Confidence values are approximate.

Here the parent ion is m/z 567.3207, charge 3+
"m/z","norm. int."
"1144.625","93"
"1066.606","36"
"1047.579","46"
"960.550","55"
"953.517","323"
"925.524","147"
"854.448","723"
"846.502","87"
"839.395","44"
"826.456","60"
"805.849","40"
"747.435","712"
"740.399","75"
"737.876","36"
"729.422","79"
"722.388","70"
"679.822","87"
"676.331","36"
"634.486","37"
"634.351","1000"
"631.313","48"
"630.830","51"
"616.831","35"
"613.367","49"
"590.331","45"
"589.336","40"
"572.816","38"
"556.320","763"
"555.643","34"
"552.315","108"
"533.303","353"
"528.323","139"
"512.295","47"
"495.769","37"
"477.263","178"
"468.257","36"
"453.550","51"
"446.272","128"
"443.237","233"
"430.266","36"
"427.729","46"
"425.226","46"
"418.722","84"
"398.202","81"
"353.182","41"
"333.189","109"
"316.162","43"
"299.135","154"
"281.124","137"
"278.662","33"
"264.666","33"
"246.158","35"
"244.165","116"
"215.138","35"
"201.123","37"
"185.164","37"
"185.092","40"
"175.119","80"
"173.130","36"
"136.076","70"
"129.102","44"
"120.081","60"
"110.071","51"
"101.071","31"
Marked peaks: y1 +R = 175.12, y2 +A = 246.16, y3 +S = 333.19, y4 +I = 446.27, y5 +S = 533.30, y6 +T = 634.35, y7 +L = 747.44, y8 +V = 846.50, y9 +N = 960.55, y10 +S = 1047.58, y11 +P = 1144.63, y11++ = 572.82, b4 = 443.24, b5 +I = 556.32, b5++ = 278.66, b7 +PS = 740.40, b8 +N = 854.45, b8++ = 427.73, b9 +V = 953.52, b9++ = 477.26, b10 +L = 1066.61, y3-NH3 = 316.16, y7-H2O = 729.42, b4-H2O = 425.23, b7-H2O = 722.39, b8-H2O++ = 418.72, b9-H2O++ = 468.26, a5 = 528.32, a8 = 826.46, a9 = 925.52, SI-CO internal = 173.13, PS internal = 185.09, SI internal = 201.12, TI internal = 215.14, PSN-H2O internal = 281.12, PSN internal = 299.14, PSNV internal = 398.20
Peptide call: RANTIPSNVLTSISAR (high, 99%)
Mods: none | Error: +1.5 ppm | Intensity explained: 83% | Backbone bonds with an ion: 12 of 15 | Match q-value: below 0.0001 | From protein: Alanine racemase (Amuc_1850, B2UN53) | Observed mass: 1698.940 Da | Residues the ladder does not order: R1-T4

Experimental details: Organism of origin: Akkermansia muciniphila ATCC BAA-835. Sample conditions: strain: MucT (ATCC BAA-835); material: cells; medium: basal medium; treatment: vehicle control; time: 12 h. Digest: trypsin. Acquired on Orbitrap Exploris 480 with HCD.